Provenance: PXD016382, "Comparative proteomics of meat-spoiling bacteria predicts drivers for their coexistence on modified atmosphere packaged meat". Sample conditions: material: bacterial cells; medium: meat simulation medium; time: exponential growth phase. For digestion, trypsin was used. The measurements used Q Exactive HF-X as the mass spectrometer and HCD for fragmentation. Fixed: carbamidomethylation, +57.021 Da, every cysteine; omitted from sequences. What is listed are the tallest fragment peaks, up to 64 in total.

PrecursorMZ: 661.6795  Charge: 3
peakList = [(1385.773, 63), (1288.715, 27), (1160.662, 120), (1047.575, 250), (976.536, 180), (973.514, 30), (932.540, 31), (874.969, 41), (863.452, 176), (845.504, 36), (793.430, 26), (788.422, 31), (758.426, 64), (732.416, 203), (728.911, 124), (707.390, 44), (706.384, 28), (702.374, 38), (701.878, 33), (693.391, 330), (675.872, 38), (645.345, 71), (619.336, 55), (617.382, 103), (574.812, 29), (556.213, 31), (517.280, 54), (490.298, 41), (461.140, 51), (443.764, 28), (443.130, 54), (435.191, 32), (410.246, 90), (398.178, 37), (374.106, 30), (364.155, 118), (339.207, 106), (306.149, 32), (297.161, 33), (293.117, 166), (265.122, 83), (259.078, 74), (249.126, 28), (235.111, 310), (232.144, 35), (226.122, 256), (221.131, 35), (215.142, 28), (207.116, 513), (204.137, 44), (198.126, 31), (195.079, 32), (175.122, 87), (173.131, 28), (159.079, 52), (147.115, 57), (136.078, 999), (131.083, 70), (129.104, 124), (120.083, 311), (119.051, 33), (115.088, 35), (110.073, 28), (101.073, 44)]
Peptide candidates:
1. YAYEAPQLALMDSNLKR (99%)
Modified residues: none
Formula: C88H139N23O27S
Share of listed intensity explained: 71%
Bonds covered: 12 of 16
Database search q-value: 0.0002
Source protein: Formate acetyltransferase (pflB, A0AAW8RFT6)
Taxon: Carnobacterium divergens
Measured neutral mass: 1982.017 Da
Fragment annotation: [(175.12, "y1"), (617.38, "y5"), (732.42, "y6"), (863.45, "y7"), (976.54, "y8"), (1047.58, "y9"), (1160.66, "y10"), (1288.72, "y11"), (1385.77, "y12"), (693.39, "y12^2+"), (728.91, "y13^2+"), (793.43, "y14^2+"), (874.97, "y15^2+"), (235.11, "b2"), (398.18, "b3"), (207.12, "a2"), (198.13, "PQ-CO internal"), (226.12, "PQ internal"), (265.12, "YE-CO internal"), (293.12, "YE internal"), (297.16, "APQ internal"), (339.21, "PQL internal"), (364.16, "AYE internal"), (410.25, "APQL internal"), (435.19, "AYEA internal"), (101.07, "immonium Q"), (136.08, "immonium Y")]